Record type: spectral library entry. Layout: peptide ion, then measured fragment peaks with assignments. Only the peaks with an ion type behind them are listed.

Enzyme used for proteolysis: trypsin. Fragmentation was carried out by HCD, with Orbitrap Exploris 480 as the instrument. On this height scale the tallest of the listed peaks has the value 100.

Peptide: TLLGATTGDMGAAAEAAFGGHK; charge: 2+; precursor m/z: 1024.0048
110.071 → 43 imm(H)
120.080 → 79 imm(F)
129.102 → 100 y_1-H2O
130.086 → 33 y_1-NH3
147.112 → 73 y_1
187.143 → 63 a_2
197.127 → 31 b_2-H2O
215.138 → 89 b_2
398.212 → 33 y_4
545.280 → 36 y_5
887.434 → 37 y_9
958.476 → 52 y_10
1029.495 → 40 y_11
1086.523 → 82 y_12
1217.574 → 42 y_13
1389.619 → 51 y_15
1490.669 → 65 y_16
1591.710 → 50 y_17
1719.754 → 31 y_19
Assignment confidence: secure, 99%

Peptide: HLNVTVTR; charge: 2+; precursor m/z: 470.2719
110.071 → 100 imm(H)
112.087 → 1 imm(R-NH3)
158.092 → 2 y_1-NH3
173.129 → 1 int VT-CO
175.119 → 12 y_1
186.123 → 1 int NV-CO
201.124 → 1 int VT
214.118 → 3 int NV
223.155 → 58 a_2
228.134 → 2 int LN
251.150 → 36 b_2
259.140 → 6 y_2-NH3
276.167 → 3 y_2
297.155 → 3 int NVT-H2O
315.166 → 2 int NVT
327.202 → 1 int LNV
347.182 → 8 b_3-H2O
358.207 → 2 y_3-NH3
365.192 → 3 b_3
375.234 → 2 y_3
436.264 → 1 a_4
459.257 → 2 y_4-NH3
461.264 → 3 p-H2O++
464.263 → 2 b_4
476.281 → 8 y_4
547.297 → 1 b_5-H2O
565.308 → 1 b_5
575.349 → 10 y_5
671.385 → 2 y_6-H2O
672.363 → 5 y_6-NH3
689.393 → 67 y_6
784.464 → 1 y_7-H2O
802.476 → 45 y_7
Assignment confidence: secure, 99%

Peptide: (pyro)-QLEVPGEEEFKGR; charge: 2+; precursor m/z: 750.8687
120.080 → 25 imm(F)
175.118 → 11 y_1
197.127 → 18 a_2
225.122 → 19 b_2
232.137 → 6 y_2
284.121 → 8 int PGE
326.169 → 12 a_3
354.164 → 26 b_3
524.752 → 42 y_9++
765.380 → 8 y_6
951.453 → 15 y_8
1048.498 → 100 y_9
Assignment confidence: secure, 99%

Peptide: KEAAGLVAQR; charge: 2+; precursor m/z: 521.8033
143.118 → 5 int GL-CO
158.092 → 6 y_1-NH3
171.113 → 4 int GL
175.119 → 40 y_1
240.134 → 30 b_2-H2O
241.116 → 9 b_2-NH3
258.144 → 11 b_2
311.172 → 6 b_3-H2O
329.181 → 6 b_3
357.187 → 6 y_3-NH3
374.215 → 11 y_3
400.220 → 4 b_4
473.282 → 15 y_4
513.288 → 12 p-NH3++
586.362 → 7 y_5
643.387 → 42 y_6
669.394 → 5 b_7
714.424 → 40 y_7
785.461 → 100 y_8
896.495 → 8 y_9-H2O
914.504 → 83 y_9
Assignment confidence: secure, 99%

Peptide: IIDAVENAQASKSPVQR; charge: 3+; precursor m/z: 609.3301
175.121 → 63 y_1
199.180 → 100 a_2
227.175 → 28 b_2
499.297 → 18 y_4
586.325 → 22 y_5
657.833 → 18 y_12++
658.339 → 18 y_12++ iso1
791.411 → 20 y_15-H2O++
800.416 → 41 y_15++
801.448 → 29 y_7
872.495 → 33 y_8
1000.540 → 20 y_9
Assignment confidence: secure, 99%